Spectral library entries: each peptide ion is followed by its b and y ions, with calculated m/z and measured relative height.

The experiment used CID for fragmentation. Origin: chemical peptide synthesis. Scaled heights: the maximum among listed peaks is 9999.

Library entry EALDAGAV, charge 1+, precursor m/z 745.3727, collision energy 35
```
317.18, 100 (y4)
429.20, 500 (b4)
432.21, 400 (y5)
500.24, 1400 (b5)
545.29, 500 (y6)
557.26, 1300 (b6)
628.29, 9999 (b7)
```

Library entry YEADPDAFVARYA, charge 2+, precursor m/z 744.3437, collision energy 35
```
253.12, 200 (y2)
293.11, 2600 (b2)
364.15, 600 (b3)
409.22, 900 (y3)
479.18, 2800 (b4)
480.26, 2800 (y4)
505.26, 700 (y9^2+)
562.77, 100 (y10^2+)
576.23, 200 (b5)
579.32, 1999 (y5)
598.29, 400 (y11^2+)
618.29, 800 (b11^2+)
662.81, 200 (y12^2+)
691.26, 800 (b6)
699.82, 2600 (b12^2+)
726.39, 2300 (y6)
762.29, 900 (b7)
797.43, 1100 (y7)
909.36, 1400 (b8)
912.46, 500 (y8)
1008.43, 1400 (b9)
1009.51, 9999 (y9)
1079.47, 700 (b10)
1124.54, 1600 (y10)
1195.57, 3000 (y11)
1235.57, 700 (b11)
```

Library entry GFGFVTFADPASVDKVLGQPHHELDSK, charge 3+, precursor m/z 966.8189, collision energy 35
```
409.19, 300 (b4)
462.26, 200 (y4)
481.74, 200 (y8^2+)
508.26, 600 (b5)
591.30, 400 (y5)
609.30, 300 (b6)
680.35, 100 (y12^2+)
728.36, 500 (y6)
744.40, 200 (y13^2+)
756.37, 300 (b7)
801.92, 100 (y14^2+)
827.41, 400 (b8)
876.45, 200 (b17^2+)
894.97, 200 (y16^2+)
930.48, 100 (y17^2+)
942.44, 1100 (b9)
979.01, 5000 (y18^2+)
1036.52, 2600 (y19^2+)
1072.04, 4699 (y20^2+)
1145.58, 4399 (y21^2+)
1147.55, 500 (y10)
1154.58, 200 (b22^2+)
1196.10, 9999 (y22^2+)
1197.56, 3501 (b12)
1219.10, 200 (b23^2+)
1245.63, 4299 (y23^2+)
1260.63, 300 (y11)
1275.64, 200 (b24^2+)
1319.17, 200 (y24^2+)
1333.16, 1899 (b25^2+)
1347.68, 500 (y25^2+)
1487.80, 200 (y13)
```

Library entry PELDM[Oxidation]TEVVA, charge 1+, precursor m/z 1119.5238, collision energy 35
```
455.21, 700 (b4)
602.25, 300 (b5)
665.32, 200 (y6)
703.30, 300 (b6)
832.34, 2400 (b7)
893.43, 100 (y8)
931.41, 7499 (b8)
1030.48, 9999 (b9)
```

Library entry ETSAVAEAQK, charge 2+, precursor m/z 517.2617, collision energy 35
```
231.10, 400 (b2)
275.17, 100 (y2)
346.21, 800 (y3)
389.17, 200 (b4)
402.22, 400 (y8^2+)
452.74, 300 (y9^2+)
475.25, 2400 (y4)
488.24, 1100 (b5)
546.29, 9999 (y5)
559.27, 200 (b6)
645.36, 2400 (y6)
716.39, 300 (y7)
803.43, 1100 (y8)
887.41, 100 (b9)
```

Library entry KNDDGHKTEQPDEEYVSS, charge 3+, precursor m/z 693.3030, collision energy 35
```
473.20, 100 (b4)
513.24, 100 (b9^2+)
577.27, 300 (b10^2+)
625.79, 200 (b11^2+)
667.28, 100 (b6)
683.31, 200 (b12^2+)
713.30, 200 (y6)
747.83, 100 (b13^2+)
803.35, 300 (y14^2+)
812.35, 500 (b14^2+)
893.88, 3401 (b15^2+)
925.38, 200 (y8)
943.41, 9999 (b16^2+)
975.40, 1100 (y17^2+)
986.93, 1000 (b17^2+)
```

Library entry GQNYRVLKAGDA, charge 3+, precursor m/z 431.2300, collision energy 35
```
186.09, 1200 (b2)
300.13, 100 (b3)
310.15, 500 (b5^2+)
337.20, 200 (y7^2+)
359.69, 400 (b6^2+)
415.25, 400 (y8^2+)
416.23, 800 (b7^2+)
461.24, 800 (y5)
496.78, 1100 (y9^2+)
515.79, 100 (b9^2+)
544.30, 200 (b10^2+)
553.80, 9999 (y10^2+)
574.32, 700 (y6)
601.82, 600 (b11^2+)
619.29, 100 (b5)
673.39, 400 (y7)
```

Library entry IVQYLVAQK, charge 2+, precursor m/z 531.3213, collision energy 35
```
213.16, 2700 (b2)
275.17, 500 (y2)
341.22, 2500 (b3)
346.21, 4099 (y3)
361.22, 200 (y6^2+)
425.25, 6498 (y7^2+)
445.28, 3501 (y4)
474.78, 1999 (y8^2+)
504.28, 2600 (b4)
558.36, 1800 (y5)
617.37, 2600 (b5)
716.43, 2900 (b6)
721.42, 6498 (y6)
787.47, 1000 (b7)
849.48, 9999 (y7)
915.53, 1200 (b8)
948.55, 600 (y8)
```

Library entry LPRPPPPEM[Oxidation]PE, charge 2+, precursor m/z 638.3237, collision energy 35
```
245.11, 4799 (y2)
329.71, 100 (b6^2+)
367.25, 1300 (b3)
392.15, 600 (y3)
442.75, 300 (b8^2+)
464.30, 200 (b4)
516.27, 3000 (b9^2+)
521.19, 200 (y4)
533.26, 300 (y9^2+)
561.35, 400 (b5)
564.80, 800 (b10^2+)
581.78, 2099 (y10^2+)
618.24, 600 (y5)
658.40, 500 (b6)
715.30, 500 (y6)
755.46, 200 (b7)
812.35, 200 (y7)
884.50, 1800 (b8)
909.40, 2300 (y8)
1031.53, 9999 (b9)
1065.50, 300 (y9)
1128.59, 100 (b10)
```

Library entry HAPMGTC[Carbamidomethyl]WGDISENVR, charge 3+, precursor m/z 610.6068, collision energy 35
```
175.12, 200 (y1)
209.10, 200 (b2)
274.19, 600 (y2)
298.14, 200 (b6^2+)
302.66, 200 (y5^2+)
306.16, 100 (b3)
359.20, 700 (y6^2+)
378.15, 300 (b7^2+)
388.23, 1999 (y3)
416.71, 500 (y7^2+)
437.20, 500 (b4)
445.22, 700 (y8^2+)
471.19, 1500 (b8^2+)
494.22, 400 (b5)
499.70, 2400 (b9^2+)
517.27, 3501 (y4)
538.26, 2600 (y9^2+)
557.22, 3401 (b10^2+)
595.27, 2199 (b6)
604.30, 9999 (y5)
618.28, 500 (y10^2+)
657.27, 4299 (b12^2+)
668.80, 200 (y11^2+)
697.31, 200 (y12^2+)
717.39, 1999 (y6)
721.79, 1500 (b13^2+)
755.30, 2099 (b7)
778.82, 1000 (b14^2+)
811.36, 400 (y14^2+)
828.35, 2199 (b15^2+)
832.42, 1700 (y7)
889.44, 2900 (y8)
941.38, 500 (b8)
998.40, 400 (b9)
1075.52, 700 (y9)
1113.42, 1800 (b10)
```

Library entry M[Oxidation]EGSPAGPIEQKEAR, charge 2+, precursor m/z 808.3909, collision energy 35
```
246.16, 1100 (y2)
277.09, 500 (b2)
334.11, 600 (b3)
375.20, 900 (y3)
421.14, 1700 (b4)
437.24, 200 (y7^2+)
485.77, 200 (y8^2+)
503.29, 1000 (y4)
514.28, 800 (y9^2+)
518.19, 200 (b5)
549.80, 700 (y10^2+)
589.23, 1000 (b6)
598.33, 8798 (y11^2+)
621.30, 100 (b12^2+)
631.35, 2600 (y5)
641.84, 1600 (y12^2+)
646.25, 500 (b7)
670.35, 6601 (y13^2+)
685.82, 100 (b13^2+)
721.34, 300 (b14^2+)
743.30, 300 (b8)
760.39, 2199 (y6)
856.39, 400 (b9)
873.48, 300 (y7)
970.53, 3999 (y8)
985.43, 800 (b10)
1027.55, 7797 (y9)
1098.59, 1000 (y10)
1113.49, 600 (b11)
1195.64, 9999 (y11)
1241.58, 400 (b12)
1282.68, 600 (y12)
1339.70, 800 (y13)
1370.63, 1100 (b13)
1441.66, 400 (b14)
```

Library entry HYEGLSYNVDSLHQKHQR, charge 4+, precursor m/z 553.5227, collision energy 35
```
220.62, 200 (y3^2+)
278.49, 700 (y6^3+)
301.13, 500 (b2)
303.18, 200 (y2)
344.16, 800 (b6^2+)
345.19, 700 (y8^3+)
348.70, 300 (y5^2+)
383.54, 300 (y9^3+)
417.23, 2600 (y6^2+)
430.17, 100 (b3)
440.24, 600 (y3)
454.57, 2400 (y11^3+)
473.77, 1100 (y7^2+)
482.71, 900 (b8^2+)
487.19, 1200 (b4)
505.90, 200 (b13^3+)
508.93, 4299 (y12^3+)
517.29, 2500 (y8^2+)
532.25, 4699 (b9^2+)
537.94, 1500 (y13^3+)
574.80, 8197 (y9^2+)
575.63, 7402 (y14^3+)
600.28, 3601 (b5)
624.33, 6401 (y10^2+)
633.28, 200 (b11^2+)
637.65, 300 (y16^3+)
681.36, 9999 (y11^2+)
687.31, 4399 (b6)
689.82, 100 (b12^2+)
692.01, 400 (y17^3+)
696.39, 200 (y5)
758.35, 400 (b13^2+)
762.89, 2300 (y12^2+)
806.40, 1200 (y13^2+)
822.38, 100 (b14^2+)
833.45, 300 (y6)
850.37, 1200 (b7)
891.46, 100 (y15^2+)
946.53, 200 (y7)
964.42, 1600 (b8)
```